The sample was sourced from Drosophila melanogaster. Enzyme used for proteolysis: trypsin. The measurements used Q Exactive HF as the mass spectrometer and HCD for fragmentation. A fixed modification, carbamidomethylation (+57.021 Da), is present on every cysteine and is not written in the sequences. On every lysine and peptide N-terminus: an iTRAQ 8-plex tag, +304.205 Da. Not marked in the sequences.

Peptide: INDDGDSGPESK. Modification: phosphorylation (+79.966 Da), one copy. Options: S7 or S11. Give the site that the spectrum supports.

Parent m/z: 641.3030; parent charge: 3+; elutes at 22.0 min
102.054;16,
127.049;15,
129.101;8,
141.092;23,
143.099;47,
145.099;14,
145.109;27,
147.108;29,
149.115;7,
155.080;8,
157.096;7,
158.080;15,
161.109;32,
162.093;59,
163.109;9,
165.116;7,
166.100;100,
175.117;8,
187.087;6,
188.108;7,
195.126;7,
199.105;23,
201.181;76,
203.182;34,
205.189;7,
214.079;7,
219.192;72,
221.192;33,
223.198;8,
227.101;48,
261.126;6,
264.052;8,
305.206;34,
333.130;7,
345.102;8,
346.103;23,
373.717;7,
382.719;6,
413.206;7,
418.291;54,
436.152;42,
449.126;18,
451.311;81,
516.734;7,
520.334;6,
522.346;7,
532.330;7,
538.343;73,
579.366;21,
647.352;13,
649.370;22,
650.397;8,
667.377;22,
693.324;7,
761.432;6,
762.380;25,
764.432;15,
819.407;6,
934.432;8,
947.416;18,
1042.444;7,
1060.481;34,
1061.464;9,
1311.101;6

Looking at y2 at 538.343, y3 at 667.377 and y4 at 764.432, the match is with S7, not with S11. Site = S7; peptide = INDDGDS[Phospho]GPESK.

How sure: 99%
Explained peaks: y1 = 451.31, y2 = 538.34, y3 = 667.38, y4 = 764.43, y4^2+ = 382.72, b1 = 418.29, b2 = 532.33, b3 = 647.35, b4 = 762.38, b5 = 819.41, b6 = 934.43, y2-H2O = 520.33, y3-H2O = 649.37, y4-H2O^2+ = 373.72, b8-H3PO4 = 1060.48, int NDD = 345.10, imm(E) = 102.05, intact tag = 305.21